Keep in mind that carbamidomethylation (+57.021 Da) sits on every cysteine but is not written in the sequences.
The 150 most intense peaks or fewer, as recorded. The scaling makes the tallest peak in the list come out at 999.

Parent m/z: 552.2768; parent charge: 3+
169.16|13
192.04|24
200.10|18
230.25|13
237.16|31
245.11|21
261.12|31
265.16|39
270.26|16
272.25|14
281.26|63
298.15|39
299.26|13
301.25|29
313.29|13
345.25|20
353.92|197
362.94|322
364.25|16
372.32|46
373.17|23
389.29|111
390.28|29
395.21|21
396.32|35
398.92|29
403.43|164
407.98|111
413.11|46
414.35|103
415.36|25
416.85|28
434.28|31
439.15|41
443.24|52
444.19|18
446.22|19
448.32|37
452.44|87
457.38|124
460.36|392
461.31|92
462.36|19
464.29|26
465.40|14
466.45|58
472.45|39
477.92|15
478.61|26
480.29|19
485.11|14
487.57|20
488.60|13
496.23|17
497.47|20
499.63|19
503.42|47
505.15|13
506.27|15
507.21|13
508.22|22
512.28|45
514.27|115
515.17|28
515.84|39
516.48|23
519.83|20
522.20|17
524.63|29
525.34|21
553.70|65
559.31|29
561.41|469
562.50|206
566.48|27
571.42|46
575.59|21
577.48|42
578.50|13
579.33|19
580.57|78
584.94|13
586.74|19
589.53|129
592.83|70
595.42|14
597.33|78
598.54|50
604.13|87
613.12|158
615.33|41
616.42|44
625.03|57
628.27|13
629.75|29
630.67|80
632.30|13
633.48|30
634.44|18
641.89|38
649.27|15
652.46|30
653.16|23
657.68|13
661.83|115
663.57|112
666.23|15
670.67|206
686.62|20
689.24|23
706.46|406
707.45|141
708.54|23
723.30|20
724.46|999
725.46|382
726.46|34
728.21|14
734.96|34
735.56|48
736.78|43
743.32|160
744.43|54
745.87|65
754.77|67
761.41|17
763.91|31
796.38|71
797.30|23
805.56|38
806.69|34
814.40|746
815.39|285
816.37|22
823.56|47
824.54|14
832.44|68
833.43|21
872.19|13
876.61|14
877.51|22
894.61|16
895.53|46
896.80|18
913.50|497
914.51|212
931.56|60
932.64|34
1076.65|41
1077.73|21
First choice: EGEDTTKAVYTAKLE
Probability: 99%
Modified residues: none | Molecular formula: C71H115N17O28 | Calculated monoisotopic mass: 1653.8097 Da | Error: -0.7 ppm | Intensity explained: 60% | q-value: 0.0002 | From protein: Heat shock protein homolog pss1 (pss1, O59838) | Position in protein: 624-638 | Observed mass: 1653.809 Da
Identified fragments: 261.12 (y2+) | 362.94 (y6++) | 389.29 (y3+) | 390.28 (y3+ isotope) | 407.98 (b8-H2O++) | 457.38 (b9-H2O++) | 460.36 (y4+) | 461.31 (y4+ isotope) | 514.27 (b5-H2O+) | 515.17 (b5-H2O+ isotope) | 561.41 (y5+) | 589.53 (b11-H2O++) | 604.13 (y11-H2O++) | 613.12 (y11++) | 670.67 (y12++) | 706.46 (y6-H2O+) | 707.45 (y6-H2O+ isotope) | 724.46 (y6+) | 725.46 (y6+ isotope) | 743.32 (b7-H2O+) | 744.43 (b7-H2O+ isotope) | 814.40 (b8-H2O+) | 815.39 (b8-H2O+ isotope) | 823.56 (y7+) | 824.54 (y7+ isotope) | 832.44 (b8+) | 833.43 (b8+ isotope) | 913.50 (b9-H2O+) | 914.51 (b9-H2O+ isotope) | 931.56 (b9+) | 932.64 (b9+ isotope)

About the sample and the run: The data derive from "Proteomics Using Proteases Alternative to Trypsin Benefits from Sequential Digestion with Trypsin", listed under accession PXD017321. The sample was sourced from Schizosaccharomyces pombe OY26. Experimental condition: strain: oy26; material: whole cell lysate; extract: in-gel digest with GluC. The protein sample was treated with Glu-C for digestion. MS/MS on LTQ Orbitrap Elite, fragmentation by CID. Fragment masses are of low resolution, good to about 0.5 m/z.